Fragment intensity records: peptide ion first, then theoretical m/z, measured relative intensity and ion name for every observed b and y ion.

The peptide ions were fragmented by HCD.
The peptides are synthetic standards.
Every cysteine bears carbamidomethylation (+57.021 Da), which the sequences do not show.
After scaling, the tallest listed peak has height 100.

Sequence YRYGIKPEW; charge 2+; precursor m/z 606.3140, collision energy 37
205.097 [27] y1
320.172 [11] b2
431.193 [16] y3
439.748 [16] b7++
483.235 [4] b3
504.269 [4] b8++
540.257 [24] b4
653.341 [29] b5
781.436 [100] b6
892.456 [6] y7
1007.531 [8] b8

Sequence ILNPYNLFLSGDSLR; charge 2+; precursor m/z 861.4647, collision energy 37
175.119 [29] y1
227.175 [67] b2
288.203 [7] y2
341.218 [19] b3
375.235 [82] y3
438.271 [2] b4
490.262 [5] y4
547.283 [26] y5
601.334 [3] b5
634.315 [63] y6
691.359 [3] y12++
715.377 [1] b6
747.400 [67] y7
894.468 [100] y8
1007.552 [42] y9
1121.595 [61] y10
1284.658 [21] y11
1381.711 [78] y12
1495.754 [14] y13
1608.838 [2] y14

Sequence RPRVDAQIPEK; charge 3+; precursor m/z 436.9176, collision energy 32
147.113 [20] y1
205.635 [2] b3++
254.161 [1] b2
276.155 [4] y2
312.682 [27] b5++
348.201 [7] b6++
373.208 [21] y3
412.230 [100] b7++
468.772 [51] b8++
486.292 [2] y4
517.299 [7] b9++
576.822 [2] y10++
581.820 [26] b10++
624.358 [2] b5
685.388 [2] y6
695.395 [1] b6
823.453 [6] b7
936.537 [2] b8

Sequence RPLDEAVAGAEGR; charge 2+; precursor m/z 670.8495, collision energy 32
175.119 [29] y1
232.140 [96] y2
254.161 [9] b2
367.245 [7] b3
455.243 [12] b9++
482.272 [87] b4
560.279 [10] y6
592.799 [10] y12++
611.315 [12] b5
659.347 [10] y7
682.352 [11] b6
730.384 [24] y8
781.420 [20] b7
852.457 [16] b8
859.427 [100] y9
909.479 [9] b9
974.454 [20] y10
980.516 [20] b10
1087.538 [10] y11
1109.559 [56] b11
1166.580 [17] b12
1184.591 [68] y12

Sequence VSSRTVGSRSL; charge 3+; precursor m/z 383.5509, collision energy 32
132.102 [1] y1
187.108 [2] b2
219.134 [2] y2
462.267 [1] y4
481.773 [19] y9++
519.289 [9] y5
525.289 [100] y10++
531.289 [3] b5
618.357 [3] y6
719.405 [6] y7

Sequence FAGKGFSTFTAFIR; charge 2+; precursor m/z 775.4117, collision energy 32
175.119 [20] y1
219.113 [12] b2
276.134 [4] b3
404.229 [5] b4
435.271 [12] y3
461.251 [15] b5
506.309 [5] y4
545.290 [5] y9++
607.356 [10] y5
608.319 [7] b6
637.848 [18] y11++
666.359 [19] y12++
701.878 [10] y13++
754.425 [16] y6
855.472 [19] y7
942.504 [49] y8
1044.515 [4] b10
1089.573 [30] y9
1146.594 [100] y10
1274.689 [5] y11
1331.711 [12] y12

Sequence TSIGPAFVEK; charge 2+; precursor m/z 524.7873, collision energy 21
147.113 [3] y1
189.087 [37] b2
276.155 [3] y2
302.171 [9] b3
345.695 [6] y6++
359.193 [16] b4
374.205 [1] y7++
375.224 [3] y3
430.747 [43] y8++
474.263 [5] y9++
522.292 [2] y4
690.382 [35] y6
747.404 [100] y7
860.488 [49] y8
902.462 [1] b9
947.520 [4] y9

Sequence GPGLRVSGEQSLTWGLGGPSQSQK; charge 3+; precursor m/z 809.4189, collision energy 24
147.113 [12] y1
362.203 [12] y3
534.775 [12] b11++
572.791 [18] y11++
591.317 [12] b12++
623.315 [6] y12++
641.841 [18] b13++
674.347 [24] y6
731.368 [41] y7
734.881 [6] b14++
763.392 [24] b15++
787.402 [12] y15++
788.390 [100] y8
819.934 [12] b16++
848.444 [12] b17++
901.474 [24] y9
958.495 [71] y10
981.511 [6] b10
1068.543 [6] b11
1144.575 [24] y11
1181.627 [12] b12
1245.622 [18] y12
1282.675 [12] b13

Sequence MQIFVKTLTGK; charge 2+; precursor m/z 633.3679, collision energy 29
147.113 [7] y1
204.134 [10] y2
260.106 [100] b2
305.182 [11] y3
373.190 [27] b3
418.266 [4] y4
447.276 [5] y8++
503.818 [21] y9++
519.314 [14] y5
520.259 [6] b4
567.848 [14] y10++
619.327 [3] b5
647.409 [26] y6
746.477 [32] y7
848.470 [3] b7
893.545 [75] y8
961.554 [2] b8
1006.630 [74] y9
1062.602 [3] b9
1134.688 [6] y10

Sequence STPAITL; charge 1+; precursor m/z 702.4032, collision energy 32
132.102 [2] y1
189.087 [10] b2
233.150 [19] y2
286.140 [14] b3
346.234 [13] y3
357.177 [100] b4
470.261 [18] b5
514.324 [87] y5
571.309 [5] b6
615.371 [2] y6

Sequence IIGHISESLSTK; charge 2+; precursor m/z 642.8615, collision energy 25
147.113 [6] y1
227.175 [12] b2
248.160 [3] y2
335.193 [6] y3
421.256 [19] b4
501.267 [21] y9++
529.777 [100] y10++
534.340 [18] b5
586.320 [26] y11++
664.351 [2] y6
751.383 [34] y7
864.467 [32] y8
950.531 [3] b9
1001.526 [4] y9
1037.563 [3] b10
1058.548 [38] y10
1138.610 [2] b11

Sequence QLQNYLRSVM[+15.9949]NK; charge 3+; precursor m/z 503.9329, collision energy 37
147.113 [100] y1
242.150 [34] b2
261.156 [66] y2
375.700 [34] y6++
408.191 [24] y3
432.242 [38] y7++
484.251 [7] b4
507.260 [7] y4
513.774 [59] y8++
570.795 [66] y9++
634.824 [28] y10++
750.393 [7] y6
863.477 [24] y7
1026.540 [10] y8
1140.583 [7] y9

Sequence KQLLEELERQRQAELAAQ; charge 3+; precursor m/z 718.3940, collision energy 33
147.076 [51] y1
218.114 [8] y2
257.161 [17] b2
289.151 [6] y3
370.245 [13] b3
483.329 [2] b4
531.277 [2] y5
585.821 [15] y10++
612.372 [2] b5
634.354 [6] b10++
706.884 [11] y12++
712.404 [8] b11++
771.405 [13] y13++
835.926 [17] y14++
876.474 [23] b14++
892.469 [40] y15++
933.016 [13] b15++
949.010 [100] y16++
968.534 [28] b16++
983.541 [4] b8
1004.053 [43] b17++
1013.040 [62] y17++
1014.533 [13] y9